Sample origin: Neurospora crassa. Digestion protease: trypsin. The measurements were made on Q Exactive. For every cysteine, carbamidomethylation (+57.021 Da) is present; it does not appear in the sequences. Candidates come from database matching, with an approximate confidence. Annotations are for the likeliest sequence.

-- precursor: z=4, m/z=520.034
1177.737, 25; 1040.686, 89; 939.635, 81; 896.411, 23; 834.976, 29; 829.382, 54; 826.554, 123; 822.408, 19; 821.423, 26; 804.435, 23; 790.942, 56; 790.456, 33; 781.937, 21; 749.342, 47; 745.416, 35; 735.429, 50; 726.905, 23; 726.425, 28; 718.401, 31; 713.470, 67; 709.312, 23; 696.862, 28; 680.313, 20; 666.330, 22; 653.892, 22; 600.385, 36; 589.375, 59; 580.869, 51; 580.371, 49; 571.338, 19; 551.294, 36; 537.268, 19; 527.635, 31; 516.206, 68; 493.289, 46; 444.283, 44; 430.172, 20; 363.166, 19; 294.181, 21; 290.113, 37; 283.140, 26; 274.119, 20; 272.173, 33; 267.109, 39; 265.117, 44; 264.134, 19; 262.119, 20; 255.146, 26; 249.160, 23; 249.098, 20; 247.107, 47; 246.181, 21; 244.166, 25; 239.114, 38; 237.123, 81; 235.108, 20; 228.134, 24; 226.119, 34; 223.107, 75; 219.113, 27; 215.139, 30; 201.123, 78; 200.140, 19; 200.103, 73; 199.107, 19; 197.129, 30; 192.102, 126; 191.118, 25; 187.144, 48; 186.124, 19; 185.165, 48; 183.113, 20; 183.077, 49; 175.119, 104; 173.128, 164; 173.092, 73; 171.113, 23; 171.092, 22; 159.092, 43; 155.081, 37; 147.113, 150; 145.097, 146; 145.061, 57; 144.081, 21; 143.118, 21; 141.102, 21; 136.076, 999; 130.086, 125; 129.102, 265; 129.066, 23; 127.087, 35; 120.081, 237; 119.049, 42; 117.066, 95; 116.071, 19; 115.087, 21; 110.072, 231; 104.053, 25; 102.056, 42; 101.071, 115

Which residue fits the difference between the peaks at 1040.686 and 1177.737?
The peaks are 137.051 apart, matching histidine (H) with residue mass 137.059.

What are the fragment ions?
147.113 -> y1; 246.181 -> y2; 444.283 -> y4; 600.385 -> y5; 713.470 -> y6; 826.554 -> y7; 939.635 -> y8; 1040.686 -> y9; 1177.737 -> y10; 589.375 -> y10++; 653.892 -> y11++; 735.429 -> y12++; 834.976 -> y14++; 145.061 -> b2; 129.102 -> y1-H2O; 130.086 -> y1-NH3; 580.371 -> y10-H2O++; 580.869 -> y10-NH3++; 726.425 -> y12-H2O++; 790.456 -> y13-H2O++; 790.942 -> y13-NH3++; 290.113 -> b3-H2O; 117.066 -> a2; 145.097 -> TA-CO internal; 155.081 -> TA-H2O internal; 171.113 -> PT-CO internal; 173.092 -> TA internal; 173.128 -> TV-CO internal; 183.113 -> TV-H2O internal; 187.144 -> TI-CO internal; 197.129 -> TI-H2O internal; 199.107 -> PT internal; 200.103 -> AQ internal; 201.123 -> TV internal; 215.139 -> TI internal; 237.123 -> YT-CO internal; 239.114 -> HT internal; 247.107 -> YT-H2O internal; 249.098 -> EH-H2O internal; 265.117 -> YT internal; 267.109 -> EH internal; 363.166 -> AQY internal; 430.172 -> YEH internal; 101.071 -> imm(Q); 102.056 -> imm(E); 110.072 -> imm(H); 136.076 -> imm(Y)

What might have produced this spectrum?
GSYTAQYEHTILLRPTVK
How sure: confident, 99%
Next best: none found

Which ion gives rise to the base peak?
At m/z 136.076: imm(Y), corresponding to the immonium ion of tyrosine.